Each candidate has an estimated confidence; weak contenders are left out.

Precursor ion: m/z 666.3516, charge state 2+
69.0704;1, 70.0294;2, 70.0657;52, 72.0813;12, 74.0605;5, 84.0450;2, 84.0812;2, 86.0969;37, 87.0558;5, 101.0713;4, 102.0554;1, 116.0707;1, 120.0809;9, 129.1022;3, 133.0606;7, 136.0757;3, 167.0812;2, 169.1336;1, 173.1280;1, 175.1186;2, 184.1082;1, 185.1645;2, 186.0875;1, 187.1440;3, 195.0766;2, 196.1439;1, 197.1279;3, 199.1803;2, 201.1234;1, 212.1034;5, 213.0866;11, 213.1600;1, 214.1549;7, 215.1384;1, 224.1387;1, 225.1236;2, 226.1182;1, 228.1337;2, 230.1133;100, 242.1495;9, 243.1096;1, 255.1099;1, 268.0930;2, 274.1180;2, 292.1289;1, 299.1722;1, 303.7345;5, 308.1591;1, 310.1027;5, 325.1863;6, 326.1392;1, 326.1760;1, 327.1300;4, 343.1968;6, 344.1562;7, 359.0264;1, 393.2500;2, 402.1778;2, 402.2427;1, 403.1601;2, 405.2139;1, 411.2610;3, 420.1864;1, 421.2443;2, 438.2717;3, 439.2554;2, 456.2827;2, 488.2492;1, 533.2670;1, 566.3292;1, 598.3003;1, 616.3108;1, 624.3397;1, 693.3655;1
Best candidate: QLTIQGSFINPN, probability 99%
Mods: none
Calculated mass: 1330.6881 Da
Share of listed intensity explained: 79%
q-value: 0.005
Protein: Threonine dehydrogenase or Mannitol dehydrogenase (Mdh) (FTRO_0013510, A0A3F3GZ18)
Residues: 275-286
Residues the ladder does not order: Q1-L2, Q5-I9
Ion assignments: y(1) at 133.0606, y(2) at 230.1133, y(3) at 344.1562, b(2) at 242.1495, b(3) at 343.1968, b(4) at 456.2827, y(2)-18 at 212.1034, y(2)-17 at 213.0866, y(3)-17 at 327.1300, b(2)-18 at 224.1387, b(2)-17 at 225.1236, b(3)-18 at 325.1863, b(4)-18 at 438.2717, b(4)-17 at 439.2554, b(5)-18 at 566.3292, b(6)-17 at 624.3397, a(1) at 101.0713, a(2) at 214.1549, internal QG at 186.0875, internal LT-28 at 187.1440, internal LT-18 at 197.1279, internal LT at 215.1384, internal IN at 228.1337, internal GSF-18 at 274.1180, internal GSF at 292.1289, internal IQG at 299.1722, internal GSFI at 405.2139, internal QGSF at 420.1864, imm(P) at 70.0657, imm(T) at 74.0605, imm(Q-17) at 84.0450, imm(L/I) at 86.0969, imm(N) at 87.0558, imm(F) at 120.0809

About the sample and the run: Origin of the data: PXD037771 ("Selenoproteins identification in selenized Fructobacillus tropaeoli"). Derived from Fructobacillus tropaeoli. The sample: strain: CRL 2034; material: cell-free extract; medium: MRSf; time: 24 h growth; extract: size-exclusion chromatography selenium peak fraction, trypsin digest. Peptides were produced with trypsin as the protease. MS instrument: Q Exactive HF | fragmentation: HCD.